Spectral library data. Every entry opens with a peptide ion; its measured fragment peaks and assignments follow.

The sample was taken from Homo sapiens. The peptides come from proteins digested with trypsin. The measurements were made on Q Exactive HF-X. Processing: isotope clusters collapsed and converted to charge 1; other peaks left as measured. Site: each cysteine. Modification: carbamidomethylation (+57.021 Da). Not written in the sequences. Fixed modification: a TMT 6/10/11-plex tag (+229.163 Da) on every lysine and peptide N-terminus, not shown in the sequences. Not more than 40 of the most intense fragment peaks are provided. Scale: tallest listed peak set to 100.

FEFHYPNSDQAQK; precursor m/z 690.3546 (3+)
(110.072,40.7) immonium H;(120.081,8.2) immonium F;(136.076,20.8) immonium Y;(212.104,10.7);(230.171,52.0) whole tag;(299.136,5.8) int. PNS;(376.277,46.0) y1;(381.711,7.8);
(395.709,12.4) b4 2+;(414.163,10.5) int. PNSD;(463.309,9.9);(504.336,21.9) y2;(506.283,18.3) b2;(575.373,21.3) y3;(625.357,6.2) a3;(653.352,48.2) b3;
(687.409,11.6);(703.433,14.0) y4;(763.420,22.4);(790.411,15.9) b4;(791.414,54.7);(906.495,7.0);(926.482,10.6);(954.477,21.2);
(1020.542,7.5);(1100.567,8.9);(1117.591,33.8);(1127.605,6.0);(1205.782,34.2);(1223.696,13.4);(1278.823,8.5);(1316.806,100.0);
(1367.635,6.9);(1557.879,28.5);(1766.031,7.4);(2070.606,26.9);(2172.189,6.0);(2604.528,14.5);(2607.542,8.7);(3140.771,7.4)
Confidence in the match: very strong

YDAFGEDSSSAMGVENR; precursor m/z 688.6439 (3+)
(102.055,41.3) immonium E;(104.053,12.5) immonium M;(110.071,13.9);(120.081,76.4) immonium F;(136.076,9.8) immonium Y;(157.061,18.1) int. SS-H2O;(158.093,11.4) y1-NH3;(159.077,17.7) int. SA;
(175.072,11.0) int. SS;(175.119,40.0) y1;(185.056,15.6) int. DS-H2O;(187.072,46.1) int. DA;(203.067,16.7) int. DS;(226.083,10.1);(227.067,15.8) int. ED-H2O;(230.171,80.9) whole tag;
(245.078,12.9) int. ED;(272.136,19.9) y2-NH3;(284.090,10.5) int. GED-H2O;(289.163,48.4) y2;(302.099,19.9) int. GED;(376.277,23.6);(393.235,11.1) b1;(418.206,18.7) y3;
(508.262,73.2) b2;(517.275,9.9) y4;(574.296,82.3) y5;(579.299,100.0) b3;(698.373,23.5) a4;(705.336,51.8) y6;(726.368,95.3) b4;(776.374,30.5) y7;
(783.390,78.6) b5;(863.406,31.9) y8;(884.437,10.4) a6;(912.432,34.9) b6;(1027.460,39.3) b7;(1274.677,16.8);(1909.063,22.6);(2065.184,33.2)
Confidence in the match: very strong

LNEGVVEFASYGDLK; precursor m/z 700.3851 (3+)
(101.071,8.6);(102.055,24.4) immonium E;(110.071,14.9);(120.081,100.0) immonium F;(136.076,57.4) immonium Y;(159.092,14.1);(175.119,18.8);(198.077,14.9);
(201.124,7.7) int. VE-CO;(223.108,16.8);(227.103,9.3);(229.119,17.4) int. VE;(230.171,68.2) whole tag;(248.181,12.0);(287.192,9.4);(343.255,9.2) b1;
(358.267,10.1) y1-H2O;(367.229,8.9);(376.277,53.7) y1;(386.261,11.9);(433.298,11.9);(457.299,7.1) b2;(489.361,46.6) y2;(495.289,7.2);
(529.284,6.9);(580.378,7.5);(586.341,11.6) b3;(593.280,12.8);(604.388,14.2) y3;(608.373,9.6);(643.363,46.1) b4;(661.410,45.4) y4;
(714.437,19.9) a5;(742.432,85.2) b5;(824.473,12.2) y5;(841.501,42.7) b6;(911.506,13.2) y6;(970.544,47.7) b7;(1015.623,9.4);(1399.873,22.0)
Confidence in the match: very strong